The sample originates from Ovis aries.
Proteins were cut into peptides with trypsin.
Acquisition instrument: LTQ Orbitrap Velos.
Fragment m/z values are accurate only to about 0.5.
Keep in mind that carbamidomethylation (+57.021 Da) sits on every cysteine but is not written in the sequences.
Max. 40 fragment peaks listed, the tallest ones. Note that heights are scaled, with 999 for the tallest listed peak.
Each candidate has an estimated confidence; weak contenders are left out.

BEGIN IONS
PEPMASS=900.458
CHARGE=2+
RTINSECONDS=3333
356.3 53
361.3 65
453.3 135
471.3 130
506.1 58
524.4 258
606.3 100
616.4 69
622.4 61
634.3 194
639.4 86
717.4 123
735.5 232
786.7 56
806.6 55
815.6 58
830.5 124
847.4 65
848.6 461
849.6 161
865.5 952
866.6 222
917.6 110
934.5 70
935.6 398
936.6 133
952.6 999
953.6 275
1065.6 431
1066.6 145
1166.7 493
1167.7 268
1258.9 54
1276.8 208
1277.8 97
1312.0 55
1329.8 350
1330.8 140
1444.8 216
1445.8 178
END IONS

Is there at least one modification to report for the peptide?
None.

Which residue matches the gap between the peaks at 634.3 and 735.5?
That is a gap of 101.2, so it matches threonine (T) (residue mass 101.0).

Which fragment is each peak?
b4 at 356.3, y3 at 361.3, b5-H2O at 453.3, b5 at 471.3, y4 at 524.4, a6 at 606.3, b6-H2O at 616.4, y5-NH3 at 622.4, b6 at 634.3, y5 at 639.4, b7-H2O at 717.4, b7 at 735.5, y14-H2O^2+ at 806.6, y14^2+ at 815.6, b8-H2O at 830.5, y7-H2O at 847.4, b8 at 848.6, b8 isotope at 849.6, y7 at 865.5, y7 isotope at 866.6, b9-H2O at 917.6, y8-H2O at 934.5, b9 at 935.6, b9 isotope at 936.6, y8 at 952.6, y8 isotope at 953.6, y9 at 1065.6, y9 isotope at 1066.6, y10 at 1166.7, y10 isotope at 1167.7, b12 at 1276.8, b12 isotope at 1277.8, y11 at 1329.8, y11 isotope at 1330.8, y12 at 1444.8, y12 isotope at 1445.8

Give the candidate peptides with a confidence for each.
LGGKDYTLSPEDYTLK
Chance of being right: 99%